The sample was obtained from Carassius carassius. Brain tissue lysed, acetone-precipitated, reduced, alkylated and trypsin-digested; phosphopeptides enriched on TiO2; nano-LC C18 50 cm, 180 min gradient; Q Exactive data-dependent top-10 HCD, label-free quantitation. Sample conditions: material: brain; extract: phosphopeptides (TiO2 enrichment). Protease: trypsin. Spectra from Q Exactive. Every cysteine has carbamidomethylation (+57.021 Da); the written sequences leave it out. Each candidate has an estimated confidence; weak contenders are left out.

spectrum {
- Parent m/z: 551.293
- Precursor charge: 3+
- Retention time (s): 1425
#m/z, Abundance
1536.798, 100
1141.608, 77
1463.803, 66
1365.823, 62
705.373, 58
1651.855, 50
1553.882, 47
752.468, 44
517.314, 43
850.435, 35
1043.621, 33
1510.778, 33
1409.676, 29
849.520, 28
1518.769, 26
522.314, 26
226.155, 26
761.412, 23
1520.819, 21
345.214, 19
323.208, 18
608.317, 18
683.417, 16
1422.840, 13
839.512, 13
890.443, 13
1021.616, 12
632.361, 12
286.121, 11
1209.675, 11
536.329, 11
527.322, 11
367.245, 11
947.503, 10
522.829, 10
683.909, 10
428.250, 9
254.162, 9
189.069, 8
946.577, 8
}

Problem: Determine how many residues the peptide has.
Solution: 15 residues.

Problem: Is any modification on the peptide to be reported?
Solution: Yes. What should be reported: phosphorylation on T12.

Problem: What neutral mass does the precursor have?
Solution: 1650.857 Da, i.e. (m/z − 1.00728) × 3.

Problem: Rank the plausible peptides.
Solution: MGPPKPPPPKVT[Phospho]PTK 98%

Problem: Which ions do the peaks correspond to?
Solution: 345.214 y(3), 850.435 y(7), 947.503 y(8), 1141.608 y(10), 1463.803 y(13), 1520.819 y(14), 189.069 b(2), 286.121 b(3), 608.317 b(6), 705.373 b(7), 428.250 y(4)-H3PO4, 527.322 y(5)-H3PO4, 752.468 y(7)-H3PO4, 849.520 y(8)-H3PO4, 946.577 y(9)-H3PO4, 1043.621 y(10)-H3PO4, 522.314 y(10)-H3PO4^2+, 1365.823 y(13)-H3PO4, 683.417 y(13)-H3PO4^2+, 1422.840 y(14)-H3PO4, 1209.675 b(12)-H3PO4, 1651.855 parent, 226.155 PK internal, 323.208 PPK internal, 517.314 PPKPP internal